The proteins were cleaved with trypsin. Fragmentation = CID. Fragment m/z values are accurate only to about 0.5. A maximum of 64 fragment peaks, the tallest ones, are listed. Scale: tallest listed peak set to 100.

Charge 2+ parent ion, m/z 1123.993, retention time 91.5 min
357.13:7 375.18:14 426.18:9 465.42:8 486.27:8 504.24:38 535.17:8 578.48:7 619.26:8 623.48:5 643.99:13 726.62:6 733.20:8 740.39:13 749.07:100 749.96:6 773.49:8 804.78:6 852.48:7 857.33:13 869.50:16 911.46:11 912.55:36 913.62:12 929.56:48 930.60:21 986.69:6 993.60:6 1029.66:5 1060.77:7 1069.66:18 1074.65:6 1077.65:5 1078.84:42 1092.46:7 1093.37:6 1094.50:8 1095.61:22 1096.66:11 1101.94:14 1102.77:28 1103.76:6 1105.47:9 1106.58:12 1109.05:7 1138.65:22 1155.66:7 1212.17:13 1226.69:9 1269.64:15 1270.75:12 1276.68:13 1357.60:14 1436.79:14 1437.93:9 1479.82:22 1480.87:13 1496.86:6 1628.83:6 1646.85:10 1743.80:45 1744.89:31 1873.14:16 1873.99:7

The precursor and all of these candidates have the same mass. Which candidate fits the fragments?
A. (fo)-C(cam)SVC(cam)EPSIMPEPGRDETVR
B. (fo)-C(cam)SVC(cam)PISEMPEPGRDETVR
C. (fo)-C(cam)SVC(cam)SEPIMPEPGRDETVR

Choose C, (fo)-C(cam)SVC(cam)SEPIMPEPGRDETVR.

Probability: 85%
Identified fragments:
  749.07 y13^2
  929.56 y8
  1743.80 b15
  504.24 y4
  912.55 y8-NH3
  1744.89 b15 M+1
  1479.82 y13-NH3
  1138.65 y10-NH3
  930.60 y8 M+1
  1873.14 y16
  1269.64 y11-NH3
  375.18 b3 or y3
  643.99 y11^2
  1480.87 y13-NH3 M+1
  857.33 y15^2
  913.62 y8-NH3 M+1
  1270.75 y11-NH3 M+1
  911.46 y8-H2O
  535.17 b4
  619.26 y5
  486.27 y4-H2O
  733.20 b6-H2O
  578.48 y10^2
  1873.99 y16 M+1
  1092.46 b9
  357.13 b3-H2O
  1155.66 y10
  986.69 y17^2
  1496.86 y13
  1628.83 b14
  1093.37 b9 M+1
  1074.65 b9-H2O